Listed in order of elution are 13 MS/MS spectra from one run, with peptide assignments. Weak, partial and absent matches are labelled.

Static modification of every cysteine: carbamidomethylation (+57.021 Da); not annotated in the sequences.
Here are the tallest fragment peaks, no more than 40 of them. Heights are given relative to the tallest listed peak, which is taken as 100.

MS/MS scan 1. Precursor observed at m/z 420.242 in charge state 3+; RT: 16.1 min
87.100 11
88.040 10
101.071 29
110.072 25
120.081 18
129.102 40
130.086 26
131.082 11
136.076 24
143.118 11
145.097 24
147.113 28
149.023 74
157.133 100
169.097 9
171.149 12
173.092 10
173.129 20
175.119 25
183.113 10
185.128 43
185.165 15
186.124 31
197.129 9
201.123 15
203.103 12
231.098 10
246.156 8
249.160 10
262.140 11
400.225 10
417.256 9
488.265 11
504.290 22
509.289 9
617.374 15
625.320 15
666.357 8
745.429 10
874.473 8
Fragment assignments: none
Potential peptides: none found

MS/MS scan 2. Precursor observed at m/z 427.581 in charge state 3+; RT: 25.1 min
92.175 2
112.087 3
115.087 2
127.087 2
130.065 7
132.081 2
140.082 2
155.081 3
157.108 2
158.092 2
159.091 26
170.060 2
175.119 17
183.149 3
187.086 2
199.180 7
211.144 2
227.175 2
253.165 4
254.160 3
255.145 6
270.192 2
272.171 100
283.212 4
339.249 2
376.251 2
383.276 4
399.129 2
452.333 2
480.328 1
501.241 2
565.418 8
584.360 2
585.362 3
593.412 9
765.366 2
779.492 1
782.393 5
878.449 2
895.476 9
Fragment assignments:
  112.087 immonium R-NH3
  157.108 y1-H2O
  158.092 y1-NH3
  159.091 immonium W
  175.119 y1
  183.149 int. PI-CO
  199.180 a2
  211.144 int. PI
  227.175 b2
  254.160 y2-H2O
  255.145 y2-NH3
  270.192 int. LR
  272.171 y2
  383.276 b3
  452.333 a4
  480.328 b4
  501.241 y4
  565.418 a5
  593.412 b5
  779.492 b6
  782.393 y6-H2O
Potential peptides:
1. ILRPIWNDPR selected as M+1 | good, 90%
Mods: none
Formula: C59H94N18O14
Order not fixed by the main ion series: N7-D8

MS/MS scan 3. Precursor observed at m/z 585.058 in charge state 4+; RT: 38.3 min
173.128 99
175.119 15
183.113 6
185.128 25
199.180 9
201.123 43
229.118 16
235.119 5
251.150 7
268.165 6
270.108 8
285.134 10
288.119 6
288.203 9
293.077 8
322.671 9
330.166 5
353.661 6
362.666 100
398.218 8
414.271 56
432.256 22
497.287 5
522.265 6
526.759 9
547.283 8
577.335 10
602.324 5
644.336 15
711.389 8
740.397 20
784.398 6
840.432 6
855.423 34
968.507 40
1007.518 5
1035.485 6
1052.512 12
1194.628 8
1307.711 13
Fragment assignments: none
Potential peptides: no reliable match
A peptide near this m/z would explain some peaks: SIIDYYPGLK (2+), giving b2 201.123, y4 414.271, y5 577.335, y6 740.397, y7 855.423, y8 968.507

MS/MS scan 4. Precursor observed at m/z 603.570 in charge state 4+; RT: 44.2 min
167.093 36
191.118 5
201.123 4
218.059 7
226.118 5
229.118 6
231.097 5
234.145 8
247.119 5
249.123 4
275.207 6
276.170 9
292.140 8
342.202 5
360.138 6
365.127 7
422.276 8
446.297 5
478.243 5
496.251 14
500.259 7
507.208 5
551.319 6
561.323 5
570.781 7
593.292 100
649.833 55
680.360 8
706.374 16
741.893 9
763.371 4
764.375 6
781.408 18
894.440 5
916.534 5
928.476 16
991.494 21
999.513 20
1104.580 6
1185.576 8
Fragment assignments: none
Potential peptides: unassigned

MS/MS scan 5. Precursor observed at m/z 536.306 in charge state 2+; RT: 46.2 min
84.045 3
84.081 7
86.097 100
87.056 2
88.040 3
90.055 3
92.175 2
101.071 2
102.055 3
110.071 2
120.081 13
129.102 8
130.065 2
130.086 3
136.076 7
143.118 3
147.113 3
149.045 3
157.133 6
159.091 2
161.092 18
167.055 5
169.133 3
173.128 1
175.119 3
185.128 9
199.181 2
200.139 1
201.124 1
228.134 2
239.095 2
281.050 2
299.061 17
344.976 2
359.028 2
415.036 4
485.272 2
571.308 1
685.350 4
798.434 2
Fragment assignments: none
Potential peptides: no peptide assigned

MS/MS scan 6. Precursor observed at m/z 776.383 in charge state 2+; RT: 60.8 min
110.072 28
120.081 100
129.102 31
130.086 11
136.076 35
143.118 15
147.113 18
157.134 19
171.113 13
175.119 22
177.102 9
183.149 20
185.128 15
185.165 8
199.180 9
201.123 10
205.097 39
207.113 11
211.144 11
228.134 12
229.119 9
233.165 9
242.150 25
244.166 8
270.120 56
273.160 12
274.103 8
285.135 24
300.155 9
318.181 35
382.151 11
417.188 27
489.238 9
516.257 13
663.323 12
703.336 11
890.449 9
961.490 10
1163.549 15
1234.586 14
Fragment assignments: none
Potential peptides: none found

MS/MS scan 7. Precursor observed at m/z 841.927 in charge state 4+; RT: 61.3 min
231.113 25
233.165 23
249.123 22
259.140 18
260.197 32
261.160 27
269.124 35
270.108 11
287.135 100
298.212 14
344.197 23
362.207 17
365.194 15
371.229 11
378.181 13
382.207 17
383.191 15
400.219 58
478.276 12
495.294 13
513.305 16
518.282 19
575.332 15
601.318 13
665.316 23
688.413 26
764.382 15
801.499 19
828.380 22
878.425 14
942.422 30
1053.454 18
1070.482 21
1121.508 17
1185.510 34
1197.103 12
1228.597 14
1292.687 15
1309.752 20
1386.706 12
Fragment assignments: none
Potential peptides: none found
A peptide near this m/z would explain some peaks: NTALLFTFPLINHLINNNQDQNYM(+15.99)EEIK (4+), giving y2 260.197, b3 287.135, b4 400.219, b5 513.305, y4 518.282, y5 665.316, y6 828.380, y7 942.422, y8 1070.482, y9 1185.510

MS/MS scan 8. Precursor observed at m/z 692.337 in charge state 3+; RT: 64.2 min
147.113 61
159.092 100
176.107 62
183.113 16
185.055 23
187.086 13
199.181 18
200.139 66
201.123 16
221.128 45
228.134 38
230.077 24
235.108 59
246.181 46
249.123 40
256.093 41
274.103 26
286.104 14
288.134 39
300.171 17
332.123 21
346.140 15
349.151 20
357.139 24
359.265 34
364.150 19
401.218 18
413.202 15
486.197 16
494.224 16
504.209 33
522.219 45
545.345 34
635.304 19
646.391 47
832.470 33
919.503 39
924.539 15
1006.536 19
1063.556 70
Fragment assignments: none
Potential peptides: unassigned

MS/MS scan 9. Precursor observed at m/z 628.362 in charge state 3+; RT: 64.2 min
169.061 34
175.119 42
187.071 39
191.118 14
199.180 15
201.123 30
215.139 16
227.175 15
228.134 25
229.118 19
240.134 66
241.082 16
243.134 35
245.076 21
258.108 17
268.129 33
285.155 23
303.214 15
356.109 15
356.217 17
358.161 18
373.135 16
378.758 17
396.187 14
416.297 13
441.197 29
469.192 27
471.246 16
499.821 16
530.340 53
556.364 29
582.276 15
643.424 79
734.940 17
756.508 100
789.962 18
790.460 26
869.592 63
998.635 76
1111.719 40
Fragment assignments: none
Potential peptides: no peptide assigned

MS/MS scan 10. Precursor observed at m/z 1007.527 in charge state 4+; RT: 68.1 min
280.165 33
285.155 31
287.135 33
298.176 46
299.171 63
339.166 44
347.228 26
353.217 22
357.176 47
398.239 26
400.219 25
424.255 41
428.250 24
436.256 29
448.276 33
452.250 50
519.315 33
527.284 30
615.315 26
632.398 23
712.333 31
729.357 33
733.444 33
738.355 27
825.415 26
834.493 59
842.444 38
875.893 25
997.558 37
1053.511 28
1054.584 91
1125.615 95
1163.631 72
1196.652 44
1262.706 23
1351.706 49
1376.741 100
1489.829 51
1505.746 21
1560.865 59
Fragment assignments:
  280.165 int. PVT-H2O
  285.155 int. NAV
  298.176 int. PVT
  299.171 b3
  347.228 y3
  398.239 b4
  448.276 y4
  452.250 b5-NH3
  519.315 y5
  632.398 y6
  712.333 b7-NH3
  729.357 b7
  733.444 y7
  825.415 b8-NH3
  834.493 y8
  842.444 b8
  997.558 y9
  1054.584 y10
  1125.615 y11
  1196.652 y12
Potential peptides:
1. LNAVAEMLPVTWPEFGGIHPFAPLNQAAGYTTLATSLK selected as M+1 | good, 90%
Mods: none
Formula: C187H285N45O52S
Order not fixed by the main ion series: L1-A3, A5-M7, P9-Q26, S36-K38

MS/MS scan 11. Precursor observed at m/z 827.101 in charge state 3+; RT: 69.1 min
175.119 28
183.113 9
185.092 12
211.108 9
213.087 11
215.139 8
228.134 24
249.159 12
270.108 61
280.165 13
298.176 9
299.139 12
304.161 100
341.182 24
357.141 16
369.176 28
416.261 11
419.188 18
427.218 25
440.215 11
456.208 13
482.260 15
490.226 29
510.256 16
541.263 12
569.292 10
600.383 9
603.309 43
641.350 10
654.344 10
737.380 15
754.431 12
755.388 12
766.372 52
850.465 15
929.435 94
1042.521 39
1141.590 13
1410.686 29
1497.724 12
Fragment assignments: none
Potential peptides: none found

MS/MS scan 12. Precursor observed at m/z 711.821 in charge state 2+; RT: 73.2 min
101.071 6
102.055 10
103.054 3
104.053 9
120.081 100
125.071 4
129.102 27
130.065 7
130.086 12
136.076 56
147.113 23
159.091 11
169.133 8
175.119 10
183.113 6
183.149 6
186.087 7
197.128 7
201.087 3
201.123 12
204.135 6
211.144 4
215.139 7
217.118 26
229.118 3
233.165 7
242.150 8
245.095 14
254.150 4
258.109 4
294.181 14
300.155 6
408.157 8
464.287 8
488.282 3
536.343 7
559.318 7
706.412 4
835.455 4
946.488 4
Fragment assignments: none
Potential peptides: none found

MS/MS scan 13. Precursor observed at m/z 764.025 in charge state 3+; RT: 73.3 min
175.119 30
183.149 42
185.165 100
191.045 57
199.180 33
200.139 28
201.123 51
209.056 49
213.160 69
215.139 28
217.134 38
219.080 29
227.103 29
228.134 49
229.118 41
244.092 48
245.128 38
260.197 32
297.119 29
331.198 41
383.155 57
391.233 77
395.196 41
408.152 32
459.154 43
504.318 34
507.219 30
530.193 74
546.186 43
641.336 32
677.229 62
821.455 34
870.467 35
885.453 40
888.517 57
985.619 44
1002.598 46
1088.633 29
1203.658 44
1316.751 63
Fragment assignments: none
Potential peptides: none found

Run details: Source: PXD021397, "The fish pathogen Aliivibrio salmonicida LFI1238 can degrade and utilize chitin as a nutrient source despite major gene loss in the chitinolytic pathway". Species: Aliivibrio salmonicida LFI1238. The study tests whether the fish pathogen Aliivibrio salmonicida LFI1238 can degrade and use chitin despite gene decay in its chitinolytic pathway. Proteomics was done on cultures grown on beta-chitin as the sole carbon source, split into supernatant, cell pellet and substrate-bound fractions, to detect the chitinase and lytic polysaccharide monooxygenases. The protein sample was treated with trypsin for digestion. Instrument: Q Exactive, HCD.